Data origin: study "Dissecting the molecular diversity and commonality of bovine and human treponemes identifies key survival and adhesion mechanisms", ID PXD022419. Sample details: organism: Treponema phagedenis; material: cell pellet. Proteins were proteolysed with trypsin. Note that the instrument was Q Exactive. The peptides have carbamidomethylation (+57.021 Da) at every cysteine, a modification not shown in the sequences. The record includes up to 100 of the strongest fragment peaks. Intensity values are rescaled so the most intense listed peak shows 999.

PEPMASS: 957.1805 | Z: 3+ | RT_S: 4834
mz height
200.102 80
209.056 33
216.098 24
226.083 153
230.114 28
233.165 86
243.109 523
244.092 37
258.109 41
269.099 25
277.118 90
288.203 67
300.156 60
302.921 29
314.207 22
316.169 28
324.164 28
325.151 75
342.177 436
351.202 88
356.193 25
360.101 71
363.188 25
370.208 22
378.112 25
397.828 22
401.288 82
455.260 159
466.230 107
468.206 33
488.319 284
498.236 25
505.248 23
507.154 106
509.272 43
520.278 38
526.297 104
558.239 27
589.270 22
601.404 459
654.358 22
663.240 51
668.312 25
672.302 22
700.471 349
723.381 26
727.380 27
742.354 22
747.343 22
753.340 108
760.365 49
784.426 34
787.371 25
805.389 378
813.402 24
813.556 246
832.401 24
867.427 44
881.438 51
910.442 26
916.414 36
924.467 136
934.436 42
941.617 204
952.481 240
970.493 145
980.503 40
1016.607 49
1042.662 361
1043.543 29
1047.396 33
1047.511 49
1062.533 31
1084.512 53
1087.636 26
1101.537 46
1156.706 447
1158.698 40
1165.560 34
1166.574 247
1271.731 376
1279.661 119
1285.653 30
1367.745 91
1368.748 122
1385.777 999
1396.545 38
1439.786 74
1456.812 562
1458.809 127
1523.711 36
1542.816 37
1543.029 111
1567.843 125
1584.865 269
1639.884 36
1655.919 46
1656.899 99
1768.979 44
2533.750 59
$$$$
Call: NQVLAQSGTAMLAQANN(+0.98)NTQLVLSLLR (very strong)
Modifications: deamidation on N17 | Monoisotopic mass: 2868.5127 Da | Share of listed intensity explained: 68% | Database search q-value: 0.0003 | Protein: Flagellin (flaB, A0A0B7GSK7) | Location: 260-286 | Measured neutral mass: 2868.520 Da | Stretches of unproven order: N1-Q2, S7-A10, L26-R27
Marked peaks:
  200.102 int. AQ
  216.098 int. QS
  226.083 b2-NH3
  230.114 int. TQ
  243.109 b2
  288.203 y2
  314.207 int. LSL
  316.169 int. AML
  324.164 b3-H2O
  325.151 b3-NH3
  342.177 b3
  401.288 y3
  455.260 b4
  488.319 y4
  509.272 b5-NH3
  526.297 b5
  601.404 y5
  654.358 b6
  700.471 y6
  723.381 b7-H2O
  784.426 y14-NH3++
  813.556 y7
  941.617 y8
  952.481 b10-H2O
  970.493 b10
  1042.662 y9
  1084.512 b11-NH3
  1101.537 b11
  1156.706 y10
  1271.731 y11
  1285.653 b13
  1368.748 y12-NH3
  1385.777 y12
  1439.786 y13-NH3
  1456.812 y13
  1567.843 y14-NH3
  1584.865 y14
  1655.919 y15
  1768.979 y16